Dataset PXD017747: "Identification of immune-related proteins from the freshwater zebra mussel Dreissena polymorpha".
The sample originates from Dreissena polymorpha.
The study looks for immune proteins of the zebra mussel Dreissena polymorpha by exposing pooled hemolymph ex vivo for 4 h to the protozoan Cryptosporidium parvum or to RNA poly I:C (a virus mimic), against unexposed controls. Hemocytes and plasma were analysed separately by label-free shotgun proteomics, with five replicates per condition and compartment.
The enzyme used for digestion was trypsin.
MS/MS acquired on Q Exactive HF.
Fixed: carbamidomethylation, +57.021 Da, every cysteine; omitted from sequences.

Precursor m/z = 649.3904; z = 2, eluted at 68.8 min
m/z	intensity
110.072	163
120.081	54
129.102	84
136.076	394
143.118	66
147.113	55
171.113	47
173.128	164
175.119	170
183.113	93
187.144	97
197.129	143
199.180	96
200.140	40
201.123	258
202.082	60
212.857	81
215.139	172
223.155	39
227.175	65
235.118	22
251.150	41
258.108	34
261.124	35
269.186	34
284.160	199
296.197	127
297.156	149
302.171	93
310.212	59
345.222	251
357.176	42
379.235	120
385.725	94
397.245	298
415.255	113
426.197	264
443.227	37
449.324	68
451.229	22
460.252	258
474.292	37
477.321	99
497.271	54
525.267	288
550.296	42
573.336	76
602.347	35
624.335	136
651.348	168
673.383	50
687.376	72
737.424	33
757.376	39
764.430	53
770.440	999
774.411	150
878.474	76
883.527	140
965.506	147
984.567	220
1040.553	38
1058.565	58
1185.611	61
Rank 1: LSITLPAQEVVK (99%)
Modified residues: none | Elemental formula: C59H104N14O18 | Precursor error: +0.7 ppm | Bond coverage: 8 of 11 | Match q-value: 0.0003 | Protein match: Sushi domain-containing protein (DPMN_031693, A0A9D4RI95) | Observed mass: 1296.766 Da
Fragment assignments: 129.102 is y1-H2O+; 147.113 is y1+; 173.128 is a2+; 183.113 is b2-H2O+; 201.123 is b2+; 284.160 is int(SIT-H2O); 296.197 is b3-H2O+; 297.156 is int(PAQ); 302.171 is int(SIT); 357.176 is int(QEV); 385.725 is y7++; 397.245 is b4-H2O+; 415.255 is b4+; 426.197 is int(PAQE); 474.292 is y4+; 525.267 is int(PAQEV); 602.347 is y5+; 624.335 is int(PAQEVV); 673.383 is y6+; 770.440 is y7+; 883.527 is y8+; 984.567 is y9+
Probable co-eluting peptide: LGYSNLTVFER/2 at m/z 649.84, with 171.113 is b2+; 175.119 is y1+; 451.229 is y3+; 550.296 is y4+; 651.348 is y5+; 764.430 is y6+; 878.474 is y7+; 965.506 is y8+